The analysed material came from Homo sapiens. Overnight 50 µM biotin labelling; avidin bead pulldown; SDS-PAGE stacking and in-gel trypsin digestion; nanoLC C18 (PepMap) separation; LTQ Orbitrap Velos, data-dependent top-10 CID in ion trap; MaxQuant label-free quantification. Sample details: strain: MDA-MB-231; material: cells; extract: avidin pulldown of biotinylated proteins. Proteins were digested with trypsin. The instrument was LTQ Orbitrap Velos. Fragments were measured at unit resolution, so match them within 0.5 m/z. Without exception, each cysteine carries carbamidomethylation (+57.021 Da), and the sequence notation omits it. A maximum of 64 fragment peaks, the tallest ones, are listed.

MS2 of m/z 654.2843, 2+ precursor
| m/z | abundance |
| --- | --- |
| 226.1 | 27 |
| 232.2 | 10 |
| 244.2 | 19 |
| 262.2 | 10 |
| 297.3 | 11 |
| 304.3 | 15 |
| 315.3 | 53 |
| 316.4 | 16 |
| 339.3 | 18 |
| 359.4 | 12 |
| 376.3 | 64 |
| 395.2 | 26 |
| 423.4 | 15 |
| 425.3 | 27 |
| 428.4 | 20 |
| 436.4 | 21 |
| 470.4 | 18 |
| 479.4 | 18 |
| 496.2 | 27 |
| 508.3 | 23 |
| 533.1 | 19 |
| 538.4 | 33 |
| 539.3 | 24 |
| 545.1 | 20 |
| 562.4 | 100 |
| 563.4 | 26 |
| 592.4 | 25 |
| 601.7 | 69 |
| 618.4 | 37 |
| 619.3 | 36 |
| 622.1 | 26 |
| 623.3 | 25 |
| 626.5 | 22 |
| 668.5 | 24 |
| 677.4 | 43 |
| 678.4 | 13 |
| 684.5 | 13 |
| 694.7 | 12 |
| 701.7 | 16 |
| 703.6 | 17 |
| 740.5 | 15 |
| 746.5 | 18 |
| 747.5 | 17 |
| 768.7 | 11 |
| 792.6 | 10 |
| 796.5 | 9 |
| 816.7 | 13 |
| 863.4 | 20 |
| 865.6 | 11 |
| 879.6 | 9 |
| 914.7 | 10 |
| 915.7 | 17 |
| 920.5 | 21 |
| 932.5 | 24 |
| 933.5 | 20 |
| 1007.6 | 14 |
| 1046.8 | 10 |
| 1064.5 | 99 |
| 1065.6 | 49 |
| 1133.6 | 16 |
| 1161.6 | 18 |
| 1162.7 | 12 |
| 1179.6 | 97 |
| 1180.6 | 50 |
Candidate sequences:
- KN[+0.9840]GSGWDADSNR | secure
Molecular formula: C52H78N18O22; Theoretical neutral mass: 1306.5538 Da; Precursor error: +0.2 ppm; Cleavages seen: 9 of 11; From protein: Trinucleotide repeat-containing gene 6C protein (TNRC6C, Q9HCJ0); Measured neutral mass: 1306.554 Da; Residues whose order the peaks leave open: A8-D9, S10-N11
Annotated peaks:
376.3  y3
562.4  y5
677.4  y6
339.3  y6++
863.4  y7
920.5  y8
1007.6  y9
1064.5  y10
1179.6  y11
244.2  b2
746.5  b7
932.5  b9
1133.6  b11
226.1  b2-H2O
563.4  y5 13C
678.4  y6 13C
1065.6  y10 13C
1180.6  y11 13C